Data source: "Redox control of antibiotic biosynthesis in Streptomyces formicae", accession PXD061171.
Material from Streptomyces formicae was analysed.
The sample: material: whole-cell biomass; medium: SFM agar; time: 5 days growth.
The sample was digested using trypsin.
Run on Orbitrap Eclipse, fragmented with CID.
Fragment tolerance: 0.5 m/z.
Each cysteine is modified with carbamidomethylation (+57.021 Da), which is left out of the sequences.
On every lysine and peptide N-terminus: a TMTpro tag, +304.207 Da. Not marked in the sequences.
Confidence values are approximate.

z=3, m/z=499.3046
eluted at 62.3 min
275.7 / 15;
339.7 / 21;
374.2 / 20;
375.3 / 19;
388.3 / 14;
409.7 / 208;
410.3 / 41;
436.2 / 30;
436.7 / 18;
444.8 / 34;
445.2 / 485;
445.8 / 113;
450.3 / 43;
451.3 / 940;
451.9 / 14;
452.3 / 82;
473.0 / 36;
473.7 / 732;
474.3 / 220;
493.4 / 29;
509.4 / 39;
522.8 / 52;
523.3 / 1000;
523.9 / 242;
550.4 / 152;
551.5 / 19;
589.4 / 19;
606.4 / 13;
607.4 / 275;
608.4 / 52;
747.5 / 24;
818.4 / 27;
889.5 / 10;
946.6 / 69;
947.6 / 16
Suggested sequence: EALEAAGVK, probability 98%
Molecular formula: C54[13C]14H116N12[15N]4O20
Monoisotopic mass: 1494.8903 Da
Mass error: +1.1 ppm
Share of listed intensity explained: 81%
Cleavages seen: 5 of 8
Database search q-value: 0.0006
Order not fixed by the main ion series: E1-E4
Peak labels:
mz,ion
451.3,y1
550.4,y2
607.4,y3
339.7,y4²⁺
747.5,b4
374.2,b4²⁺
818.4,b5
409.7,b5²⁺
889.5,b6
445.2,b6²⁺
946.6,b7
473.7,b7²⁺
523.3,b8²⁺
522.8,y8-H2O²⁺
436.2,b6-H2O²⁺
493.4,prec-H2O³⁺
551.5,y2+i
608.4,y3+i
947.6,b7+i